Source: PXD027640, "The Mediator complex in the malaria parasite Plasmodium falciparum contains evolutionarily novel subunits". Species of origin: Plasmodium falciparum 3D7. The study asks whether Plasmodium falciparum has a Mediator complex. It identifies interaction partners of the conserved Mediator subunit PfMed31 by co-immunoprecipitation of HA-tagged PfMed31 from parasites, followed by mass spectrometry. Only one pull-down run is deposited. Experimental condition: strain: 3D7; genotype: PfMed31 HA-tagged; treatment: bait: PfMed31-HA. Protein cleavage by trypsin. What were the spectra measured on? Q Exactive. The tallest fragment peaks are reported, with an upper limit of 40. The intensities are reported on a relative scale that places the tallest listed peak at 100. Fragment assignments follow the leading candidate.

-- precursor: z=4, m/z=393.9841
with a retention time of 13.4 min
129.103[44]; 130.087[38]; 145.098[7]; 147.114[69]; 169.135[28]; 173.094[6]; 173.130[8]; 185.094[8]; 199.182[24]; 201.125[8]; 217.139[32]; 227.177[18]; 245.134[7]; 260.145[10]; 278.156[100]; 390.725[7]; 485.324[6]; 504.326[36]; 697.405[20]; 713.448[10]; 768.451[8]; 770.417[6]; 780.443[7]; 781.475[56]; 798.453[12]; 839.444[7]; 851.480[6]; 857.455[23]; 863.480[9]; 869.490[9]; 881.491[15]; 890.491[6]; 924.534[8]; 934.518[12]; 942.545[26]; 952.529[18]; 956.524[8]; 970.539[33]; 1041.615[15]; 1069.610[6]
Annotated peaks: 147.114 y(1), 278.156 y(2), 504.326 y(4), 201.125 b(2), 485.324 b(4), 697.405 b(6), 798.453 b(7), 970.539 b(9), 1069.610 b(10), 129.103 y(1)-H2O, 130.087 y(1)-NH3, 260.145 y(2)-H2O, 780.443 b(7)-H2O, 390.725 b(7)-H2O++, 881.491 b(8)-H2O, 952.529 b(9)-H2O, 173.130 a(2), 942.545 a(9), 1041.615 a(10), 145.098 int TA-CO, 173.094 int TA, 199.182 int II-CO, 217.139 int IM-CO, 227.177 int II, 245.134 int IM
Interpretation: ISRKPDTTAVIIMK [very high, 99%]
Calculated mass: 1571.9069 Da
Error: +0.3 ppm
Backbone bonds with an ion: 8 of 13
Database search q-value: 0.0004
From protein: 60S ribosomal protein L38 (PF3D7_1130100, Q8II62)
Location: 14-27
Species: Plasmodium falciparum
Observed mass: 1571.907 Da